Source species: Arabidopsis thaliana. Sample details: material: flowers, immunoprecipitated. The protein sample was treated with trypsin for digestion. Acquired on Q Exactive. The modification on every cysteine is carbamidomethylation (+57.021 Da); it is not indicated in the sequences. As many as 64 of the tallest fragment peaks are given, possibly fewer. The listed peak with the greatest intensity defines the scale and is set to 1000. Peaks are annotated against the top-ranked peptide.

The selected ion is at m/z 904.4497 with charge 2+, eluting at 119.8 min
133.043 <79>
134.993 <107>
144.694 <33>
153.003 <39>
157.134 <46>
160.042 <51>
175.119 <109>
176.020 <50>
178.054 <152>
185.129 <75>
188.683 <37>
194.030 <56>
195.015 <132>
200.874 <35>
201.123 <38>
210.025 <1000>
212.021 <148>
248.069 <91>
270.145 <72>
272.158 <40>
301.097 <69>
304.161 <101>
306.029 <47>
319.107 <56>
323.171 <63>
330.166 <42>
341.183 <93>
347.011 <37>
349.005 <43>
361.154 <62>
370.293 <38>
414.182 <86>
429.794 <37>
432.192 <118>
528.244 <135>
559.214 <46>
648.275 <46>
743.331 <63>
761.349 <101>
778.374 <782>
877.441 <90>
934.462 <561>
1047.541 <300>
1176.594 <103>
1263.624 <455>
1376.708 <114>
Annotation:
175.119 → y_1 +R
304.161 → y_2 +E
778.374 → y_6
877.441 → y_7 +V
934.462 → y_8 +G
1047.541 → y_9 +I
1176.594 → y_10 +E
1263.624 → y_11 +S
1376.708 → y_12 +I
185.129 → b_2 +IA
272.158 → b_3 +S
432.192 → b_4 +C
761.349 → b_7 +ISE
414.182 → b_4-18
157.134 → a_2
201.123 → internal IS
248.069 → internal SC
301.097 → internal ASC-18
319.107 → internal ASC
330.166 → internal ISE
361.154 → internal SCI
133.043 → immonium C(cam)
Candidate: IASCISEIGVPFTEER - 99%
Modified residues: only the fixed ones
Molecular formula: C78H126N20O27S
Calculated mass: 1806.8822 Da
Precursor mass error: +1.5 ppm
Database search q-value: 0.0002
Neutral mass: 1806.885 Da